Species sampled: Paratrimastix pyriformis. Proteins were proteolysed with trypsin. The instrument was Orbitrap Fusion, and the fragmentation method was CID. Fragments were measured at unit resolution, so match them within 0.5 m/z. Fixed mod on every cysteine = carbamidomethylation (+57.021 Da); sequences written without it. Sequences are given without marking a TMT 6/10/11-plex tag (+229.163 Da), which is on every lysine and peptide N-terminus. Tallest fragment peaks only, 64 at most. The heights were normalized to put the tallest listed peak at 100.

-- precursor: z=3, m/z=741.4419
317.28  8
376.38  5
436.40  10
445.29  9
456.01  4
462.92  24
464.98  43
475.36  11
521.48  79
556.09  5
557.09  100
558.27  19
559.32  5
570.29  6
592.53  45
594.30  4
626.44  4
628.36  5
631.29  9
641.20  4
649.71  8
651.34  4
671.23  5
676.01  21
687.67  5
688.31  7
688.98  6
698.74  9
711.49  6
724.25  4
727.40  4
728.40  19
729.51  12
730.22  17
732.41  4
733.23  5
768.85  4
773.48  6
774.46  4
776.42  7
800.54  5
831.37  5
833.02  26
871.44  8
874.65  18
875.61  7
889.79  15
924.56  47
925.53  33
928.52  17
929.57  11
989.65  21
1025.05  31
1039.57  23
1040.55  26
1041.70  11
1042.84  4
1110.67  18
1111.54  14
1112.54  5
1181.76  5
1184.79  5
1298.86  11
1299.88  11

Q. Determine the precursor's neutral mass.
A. A neutral mass of 2221.304 Da follows from (m/z − 1.00728) × 3.

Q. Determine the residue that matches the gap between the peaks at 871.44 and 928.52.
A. Spacing 57.08 -> glycine (G), residue mass 57.02.

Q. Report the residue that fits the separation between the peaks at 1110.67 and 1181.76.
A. The distance between the peaks is 71.09, which fits the residue mass of alanine (A), 71.04.

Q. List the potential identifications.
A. LLTATAAGLAADPVGLLQAAR
P(correct): 99%

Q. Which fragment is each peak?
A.
317.28,y3
436.40,b7²⁺
445.29,y4
462.92,y9²⁺
464.98,b8²⁺
521.48,b9²⁺
556.09,y11²⁺
557.09,b10²⁺
592.53,b11²⁺
628.36,b4
671.23,y6
698.74,b13²⁺
728.40,y7
776.42,b15²⁺
800.54,b6
833.02,b16²⁺
871.44,b7
889.79,b17²⁺
924.56,y9
925.53,y9 M+1
928.52,b8
929.57,b8 M+1
1025.05,b20²⁺
1039.57,y10
1110.67,y11
1111.54,y11 M+1
1181.76,y12
1298.86,b12
1299.88,b12 M+1

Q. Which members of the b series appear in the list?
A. b4, b6, b7, b8, b9, b10, b11, b12, b13, b15, b16, b17 and b20.

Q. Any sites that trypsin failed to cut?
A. Missed cleavages: none.